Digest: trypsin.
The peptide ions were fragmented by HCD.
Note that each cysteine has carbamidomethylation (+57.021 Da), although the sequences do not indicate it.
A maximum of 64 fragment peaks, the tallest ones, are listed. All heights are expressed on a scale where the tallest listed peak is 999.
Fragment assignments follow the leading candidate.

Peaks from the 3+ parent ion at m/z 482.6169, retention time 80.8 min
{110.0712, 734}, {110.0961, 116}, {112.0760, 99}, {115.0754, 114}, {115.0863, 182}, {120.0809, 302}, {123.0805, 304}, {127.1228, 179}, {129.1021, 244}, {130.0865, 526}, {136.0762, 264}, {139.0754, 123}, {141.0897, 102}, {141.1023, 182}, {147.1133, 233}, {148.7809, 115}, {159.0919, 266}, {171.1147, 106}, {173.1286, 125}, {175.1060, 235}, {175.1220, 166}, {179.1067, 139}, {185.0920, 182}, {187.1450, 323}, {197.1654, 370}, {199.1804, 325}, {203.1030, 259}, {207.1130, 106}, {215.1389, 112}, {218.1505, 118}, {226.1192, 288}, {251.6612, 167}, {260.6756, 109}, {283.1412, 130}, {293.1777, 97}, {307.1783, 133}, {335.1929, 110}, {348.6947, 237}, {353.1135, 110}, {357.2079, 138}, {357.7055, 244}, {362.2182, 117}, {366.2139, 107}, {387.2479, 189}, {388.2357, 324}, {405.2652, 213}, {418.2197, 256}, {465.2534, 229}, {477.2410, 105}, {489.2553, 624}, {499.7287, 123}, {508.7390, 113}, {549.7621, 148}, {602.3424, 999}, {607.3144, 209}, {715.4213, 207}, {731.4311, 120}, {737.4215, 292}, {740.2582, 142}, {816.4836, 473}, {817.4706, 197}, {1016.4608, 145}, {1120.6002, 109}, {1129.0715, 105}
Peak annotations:
175.1220: y1
418.2197: y3
489.2553: y4
602.3424: y5
715.4213: y6
816.4836: y7
405.2652: b3
251.6612: b4^2
731.4311: b6
366.2139: b6^2
387.2479: b3-18
388.2357: b3-17
307.1783: b5-17^2
357.2079: b6-18^2
357.7055: b6-17^2
127.1228: a1
110.0712: imm(H)
159.0919: imm(W)
Plausible peptides:
1) [Delta:H(2)C(2)]-KIHPQTIIAGWR (uncertain)